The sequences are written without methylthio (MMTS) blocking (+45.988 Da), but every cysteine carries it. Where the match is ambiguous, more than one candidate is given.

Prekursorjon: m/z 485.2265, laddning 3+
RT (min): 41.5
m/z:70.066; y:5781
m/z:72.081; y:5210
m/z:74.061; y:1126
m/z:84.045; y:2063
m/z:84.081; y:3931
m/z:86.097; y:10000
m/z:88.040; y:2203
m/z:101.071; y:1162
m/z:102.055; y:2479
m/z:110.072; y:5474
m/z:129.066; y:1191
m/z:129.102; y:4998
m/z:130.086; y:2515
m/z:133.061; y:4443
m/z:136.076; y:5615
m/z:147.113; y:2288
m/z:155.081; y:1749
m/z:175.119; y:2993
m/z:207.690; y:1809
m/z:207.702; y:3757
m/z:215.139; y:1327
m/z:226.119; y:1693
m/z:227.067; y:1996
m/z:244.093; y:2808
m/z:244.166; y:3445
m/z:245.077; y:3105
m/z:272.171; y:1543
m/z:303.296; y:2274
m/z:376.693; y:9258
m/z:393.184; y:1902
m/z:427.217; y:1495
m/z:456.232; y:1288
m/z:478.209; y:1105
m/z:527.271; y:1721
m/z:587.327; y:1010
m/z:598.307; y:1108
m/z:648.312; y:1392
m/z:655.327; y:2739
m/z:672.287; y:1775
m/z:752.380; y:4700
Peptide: DQDELTPGAAGHSR (very high)
Modifications: none; Molecular formula: C58H92N20O24; Precursor error: -1.1 ppm; Bonds covered: 8 of 13; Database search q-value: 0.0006; From protein: Scaffold attachment factor B2 (Safb2, Q80YR5); Position in protein: 588-601; Species: Mus musculus; Measured neutral mass: 1452.658 Da; Order taken from the database: D1-Q2, D3-L5, G11-S13
Labelled peaks:
m/z:70.066; y:5781; ann:immonium P
m/z:72.081; y:5210; ann:unknown
m/z:74.061; y:1126; ann:immonium T
m/z:84.045; y:2063; ann:immonium E-H2O
m/z:84.081; y:3931; ann:unknown
m/z:86.097; y:10000; ann:immonium L/I
m/z:88.040; y:2203; ann:a1
m/z:101.071; y:1162; ann:immonium Q
m/z:102.055; y:2479; ann:immonium E
m/z:110.072; y:5474; ann:immonium H
m/z:129.066; y:1191; ann:int(GA)
m/z:129.102; y:4998; ann:unknown
m/z:130.086; y:2515; ann:unknown
m/z:133.061; y:4443; ann:unknown
m/z:136.076; y:5615; ann:unknown
m/z:147.113; y:2288; ann:unknown
m/z:155.081; y:1749; ann:int(PG)
m/z:175.119; y:2993; ann:y1
m/z:207.690; y:1809; ann:unknown
m/z:207.702; y:3757; ann:unknown
m/z:215.139; y:1327; ann:int(LT)
m/z:226.119; y:1693; ann:int(PGA)
m/z:227.067; y:1996; ann:b2-NH3
m/z:244.093; y:2808; ann:b2
m/z:244.166; y:3445; ann:unknown
m/z:245.077; y:3105; ann:int(DE)
m/z:272.171; y:1543; ann:unknown
m/z:303.296; y:2274; ann:unknown
m/z:376.693; y:9258; ann:y8^2+
m/z:393.184; y:1902; ann:unknown
m/z:427.217; y:1495; ann:y9^2+
m/z:456.232; y:1288; ann:y4
m/z:478.209; y:1105; ann:unknown
m/z:527.271; y:1721; ann:y5
m/z:587.327; y:1010; ann:unknown
m/z:598.307; y:1108; ann:y6
m/z:648.312; y:1392; ann:unknown
m/z:655.327; y:2739; ann:y7
m/z:672.287; y:1775; ann:unknown
m/z:752.380; y:4700; ann:y8

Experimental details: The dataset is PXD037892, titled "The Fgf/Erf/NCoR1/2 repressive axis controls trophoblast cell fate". The sample derives from Mus musculus. Sample conditions: strain: TSGFP trophoblast stem cell line; material: trophoblast stem cells; genotype: Tbl1x-3xFlag overexpression; treatment: PD0325901; dose: 3 µM; extract: anti-FLAG co-immunoprecipitation of nuclear extract, on-bead digest; method: Q Exactive HF. Digestion was done with trypsin. Method used for fragmentation: HCD.